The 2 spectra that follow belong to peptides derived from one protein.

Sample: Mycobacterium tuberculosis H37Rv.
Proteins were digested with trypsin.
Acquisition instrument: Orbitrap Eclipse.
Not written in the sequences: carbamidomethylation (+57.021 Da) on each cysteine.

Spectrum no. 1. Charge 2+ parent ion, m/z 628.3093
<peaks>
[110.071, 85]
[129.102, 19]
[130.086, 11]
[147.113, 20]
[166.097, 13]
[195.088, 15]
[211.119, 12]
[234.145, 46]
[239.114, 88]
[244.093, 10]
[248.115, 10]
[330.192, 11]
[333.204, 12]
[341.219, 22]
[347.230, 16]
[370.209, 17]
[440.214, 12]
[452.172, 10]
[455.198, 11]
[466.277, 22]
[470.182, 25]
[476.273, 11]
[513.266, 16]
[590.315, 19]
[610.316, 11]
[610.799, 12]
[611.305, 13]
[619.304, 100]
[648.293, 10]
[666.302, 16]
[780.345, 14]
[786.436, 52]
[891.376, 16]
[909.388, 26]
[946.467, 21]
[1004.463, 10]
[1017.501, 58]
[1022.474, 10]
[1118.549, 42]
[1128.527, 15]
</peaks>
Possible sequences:
1. HTACPVNELSK, probability 99%
Explained peaks: y1 at 147.113; y2 at 234.145; y3 at 347.230; y4 at 476.273; y5 at 590.315; y7 at 786.436; y8 at 946.467; y9 at 1017.501; y10 at 1118.549; b2 at 239.114; b4 at 470.182; b6 at 666.302; b7 at 780.345; b8 at 909.388; b8(2+) at 455.198; b9 at 1022.474; y1-H2O at 129.102; y1-NH3 at 130.086; b4-H2O at 452.172; b6-H2O at 648.293; b8-H2O at 891.376; b9-H2O at 1004.463; a2 at 211.119; prec-H2O(2+) at 619.304; int(NE) at 244.093; int(PVNE) at 440.214; H immonium at 110.071

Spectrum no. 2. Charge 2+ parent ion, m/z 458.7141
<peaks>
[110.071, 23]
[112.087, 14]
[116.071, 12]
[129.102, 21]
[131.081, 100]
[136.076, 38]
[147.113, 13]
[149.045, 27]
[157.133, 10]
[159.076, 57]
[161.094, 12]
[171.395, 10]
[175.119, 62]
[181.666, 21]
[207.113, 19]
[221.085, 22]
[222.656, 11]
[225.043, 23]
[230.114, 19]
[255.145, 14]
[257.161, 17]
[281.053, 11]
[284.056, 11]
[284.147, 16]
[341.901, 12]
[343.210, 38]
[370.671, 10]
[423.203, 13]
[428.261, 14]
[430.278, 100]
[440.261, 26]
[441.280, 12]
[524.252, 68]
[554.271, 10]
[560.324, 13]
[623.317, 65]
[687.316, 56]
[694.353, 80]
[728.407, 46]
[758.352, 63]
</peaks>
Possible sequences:
1. SAAYTM(ox)TR, probability 99%
Explained peaks: y1 at 175.119; y3 at 423.203; y4 at 524.252; y5 at 687.316; y6 at 758.352; b2 at 159.076; b3 at 230.114; y5-CH4SO at 623.317; y6-CH4SO at 694.353; y6-H2O(2+) at 370.671; a2 at 131.081; R-NH3 immonium at 112.087; Y immonium at 136.076

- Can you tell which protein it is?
  Putative S-adenosyl-L-methionine-dependent methyltransferase Rv0726c (Rv0726c, P9WFI7).

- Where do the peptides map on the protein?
  HTACPVNELSK (331-341), SAAYTMTR (342-349).

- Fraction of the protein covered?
  Out of 367 residues, 19; that is 5%.